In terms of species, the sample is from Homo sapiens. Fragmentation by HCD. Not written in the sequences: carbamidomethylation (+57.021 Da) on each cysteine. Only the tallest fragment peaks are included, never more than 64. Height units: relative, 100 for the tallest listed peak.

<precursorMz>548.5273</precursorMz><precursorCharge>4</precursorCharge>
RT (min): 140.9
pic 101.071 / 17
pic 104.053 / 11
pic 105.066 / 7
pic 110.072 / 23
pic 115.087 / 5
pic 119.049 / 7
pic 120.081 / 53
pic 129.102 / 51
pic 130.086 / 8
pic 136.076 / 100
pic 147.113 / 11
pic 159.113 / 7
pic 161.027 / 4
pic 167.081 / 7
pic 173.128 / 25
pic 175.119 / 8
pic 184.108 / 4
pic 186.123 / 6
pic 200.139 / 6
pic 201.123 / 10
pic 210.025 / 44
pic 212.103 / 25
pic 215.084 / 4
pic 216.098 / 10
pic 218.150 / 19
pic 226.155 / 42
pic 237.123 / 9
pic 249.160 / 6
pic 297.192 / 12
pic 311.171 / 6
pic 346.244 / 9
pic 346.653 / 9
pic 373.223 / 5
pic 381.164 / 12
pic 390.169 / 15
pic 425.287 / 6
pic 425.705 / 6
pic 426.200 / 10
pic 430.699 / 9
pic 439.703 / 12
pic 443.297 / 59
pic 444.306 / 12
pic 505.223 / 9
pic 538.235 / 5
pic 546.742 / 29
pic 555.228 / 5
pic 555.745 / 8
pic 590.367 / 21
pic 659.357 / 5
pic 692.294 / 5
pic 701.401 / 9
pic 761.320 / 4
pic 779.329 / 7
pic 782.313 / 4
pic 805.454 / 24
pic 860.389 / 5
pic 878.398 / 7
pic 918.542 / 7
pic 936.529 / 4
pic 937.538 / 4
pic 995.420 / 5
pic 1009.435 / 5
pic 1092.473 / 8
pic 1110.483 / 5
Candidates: {"PNVDEHSVMTYLSQFPKAK": "almost certain"}
Elemental formula: C98H151N25O30S
Calculated mass: 2190.0779 Da
Precursor mass error: +1.0 ppm
Intensity explained: 79%
Precursor neutral mass: 2190.080 Da
Stretches of unproven order: P1-N2, E5-H6, S13-Q14
Fragment ions:
101.071 → Imm-Q
104.053 → Imm-M
110.072 → Imm-H
120.081 → Imm-F
129.102 → y1-H2O
130.086 → y1-NH3
136.076 → Imm-Y
147.113 → y1
184.108 → a2
200.139 → y2-H2O
201.123 → y2-NH3
212.103 → b2
216.098 → internal SQ
218.150 → y2
226.155 → internal PK
297.192 → internal PKA
311.171 → b3
346.244 → y3
346.653 → b6^2
373.223 → internal FPK
381.164 → b7-H2O^2
390.169 → b7^2
425.287 → y4-H2O
426.200 → b4
430.699 → b8-H2O^2
439.703 → b8^2
443.297 → y4
505.223 → b9^2
546.742 → b10-H2O^2
555.745 → b10^2
590.367 → y5
692.294 → b6
701.401 → y6-NH3
761.320 → b7-H2O
779.329 → b7
805.454 → y7
860.389 → b8-H2O
878.398 → b8
918.542 → y8
1009.435 → b9
1092.473 → b10-H2O
1110.483 → b10